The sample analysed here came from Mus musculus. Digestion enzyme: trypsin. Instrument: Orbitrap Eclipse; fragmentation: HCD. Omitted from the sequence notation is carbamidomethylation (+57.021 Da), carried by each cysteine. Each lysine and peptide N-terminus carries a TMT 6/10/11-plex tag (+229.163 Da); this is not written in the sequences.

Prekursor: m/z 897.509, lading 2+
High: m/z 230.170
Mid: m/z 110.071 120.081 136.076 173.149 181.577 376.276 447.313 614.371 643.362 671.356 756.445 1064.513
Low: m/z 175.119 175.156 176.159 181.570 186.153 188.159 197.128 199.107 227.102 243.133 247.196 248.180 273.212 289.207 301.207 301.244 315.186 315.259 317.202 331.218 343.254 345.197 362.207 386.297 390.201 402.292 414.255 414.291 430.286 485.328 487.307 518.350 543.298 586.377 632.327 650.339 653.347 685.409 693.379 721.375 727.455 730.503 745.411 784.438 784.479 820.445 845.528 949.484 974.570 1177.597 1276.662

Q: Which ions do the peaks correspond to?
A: 376.276 = y1; 447.313 = y2; 518.350 = y3; 730.503 = y5; 845.528 = y6; 974.570 = y7; 317.202 = b1; 430.286 = b2; 487.307 = b3; 650.339 = b4; 721.375 = b5; 820.445 = b6; 949.484 = b7; 1064.513 = b8; 1177.597 = b9; 1276.662 = b10; 632.327 = b4-H2O; 289.207 = a1; 402.292 = a2; 693.379 = a5; 230.170 = cleaved tag

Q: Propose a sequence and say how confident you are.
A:
1) SLGM(diox)AVEDLVAAK (probable, 90%)

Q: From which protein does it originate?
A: Ketimine reductase mu-crystallin (Crym, O54983), residues 291 to 303.

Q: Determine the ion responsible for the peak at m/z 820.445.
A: The identity of the m/z 820.445 peak is b6: the first 6 residues (SLGMAV), charge 1+.